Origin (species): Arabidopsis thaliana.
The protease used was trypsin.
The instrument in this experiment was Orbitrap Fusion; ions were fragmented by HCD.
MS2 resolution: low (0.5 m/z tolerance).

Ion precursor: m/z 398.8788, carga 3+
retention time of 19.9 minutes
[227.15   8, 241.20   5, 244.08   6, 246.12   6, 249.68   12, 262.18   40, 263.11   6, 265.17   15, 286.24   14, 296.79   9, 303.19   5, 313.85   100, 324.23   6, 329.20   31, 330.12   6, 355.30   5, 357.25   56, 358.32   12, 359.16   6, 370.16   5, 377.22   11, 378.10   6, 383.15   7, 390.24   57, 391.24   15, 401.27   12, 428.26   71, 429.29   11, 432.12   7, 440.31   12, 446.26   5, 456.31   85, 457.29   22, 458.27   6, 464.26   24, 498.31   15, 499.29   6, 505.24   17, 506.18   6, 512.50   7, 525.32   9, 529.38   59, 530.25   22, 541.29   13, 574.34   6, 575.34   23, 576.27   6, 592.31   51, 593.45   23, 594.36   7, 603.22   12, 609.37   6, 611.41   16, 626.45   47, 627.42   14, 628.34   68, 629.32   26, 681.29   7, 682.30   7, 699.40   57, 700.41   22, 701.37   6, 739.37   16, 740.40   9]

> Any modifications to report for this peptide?
No, none.

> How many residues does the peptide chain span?
Its length is 10 residues.

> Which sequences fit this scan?
* REAVFSDSRK: confident, 99%

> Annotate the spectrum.
456.31 -> b4, 390.24 -> y3, 357.25 -> b3, 592.31 -> y5, 329.20 -> a3, 593.45 -> y5 iso1, 457.29 -> b4 iso1, 505.24 -> y4, 739.37 -> y6, 391.24 -> y3 iso1, 286.24 -> b2 or y2-NH3, 358.32 -> b3 iso1, 296.79 -> y5++, 740.40 -> y6 iso1, 574.34 -> y5-H2O, 506.18 -> y4 iso1, 370.16 -> y6++, 303.19 -> y2

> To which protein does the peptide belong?
Acetyl-coenzyme A carboxylase carboxyl transferase subunit alpha, chloroplastic (CAC3, Q9LD43), residues 425 to 434; it is shared, with other genes numbering 1.

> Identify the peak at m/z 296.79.
The ion at m/z 296.79 is y5++, corresponding to the last 5 residues (SDSRK), charge 2+.